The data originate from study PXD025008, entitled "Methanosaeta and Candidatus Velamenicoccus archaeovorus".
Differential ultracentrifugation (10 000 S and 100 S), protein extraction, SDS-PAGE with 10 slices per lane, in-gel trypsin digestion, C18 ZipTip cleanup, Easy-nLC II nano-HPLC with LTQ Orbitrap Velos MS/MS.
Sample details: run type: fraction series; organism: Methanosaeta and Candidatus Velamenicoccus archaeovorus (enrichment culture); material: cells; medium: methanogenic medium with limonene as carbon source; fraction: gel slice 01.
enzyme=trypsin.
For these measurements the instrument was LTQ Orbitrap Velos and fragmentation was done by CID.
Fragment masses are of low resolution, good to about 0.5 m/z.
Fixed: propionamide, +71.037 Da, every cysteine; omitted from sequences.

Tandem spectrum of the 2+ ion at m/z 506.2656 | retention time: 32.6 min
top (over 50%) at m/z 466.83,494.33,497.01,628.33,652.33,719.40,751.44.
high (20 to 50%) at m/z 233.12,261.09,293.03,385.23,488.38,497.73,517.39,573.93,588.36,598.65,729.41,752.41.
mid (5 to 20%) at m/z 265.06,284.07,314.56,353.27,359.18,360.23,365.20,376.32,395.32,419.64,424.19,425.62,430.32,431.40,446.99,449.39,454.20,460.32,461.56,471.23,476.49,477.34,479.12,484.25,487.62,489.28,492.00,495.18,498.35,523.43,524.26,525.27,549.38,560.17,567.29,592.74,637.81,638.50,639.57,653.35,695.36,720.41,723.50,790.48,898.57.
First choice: IFVQEYGR
Probability correct: 99%
Molecular formula: C47H70N12O13 | Calculated monoisotopic mass: 1010.5185 Da | Bond coverage: 5 of 7 | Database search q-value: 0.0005 | Precursor neutral mass: 1010.517 Da
Labelled peaks: 395.32 is y(3), 652.33 is y(5), 751.44 is y(6), 376.32 is y(6)^2, 898.57 is y(7), 261.09 is b(2), 360.23 is b(3), 488.38 is b(4), 471.23 is b(4)-NH3, 233.12 is a(2), 460.32 is a(4), 497.01 is precursor-H2O^2, 653.35 is y(5) M+1, 752.41 is y(6) M+1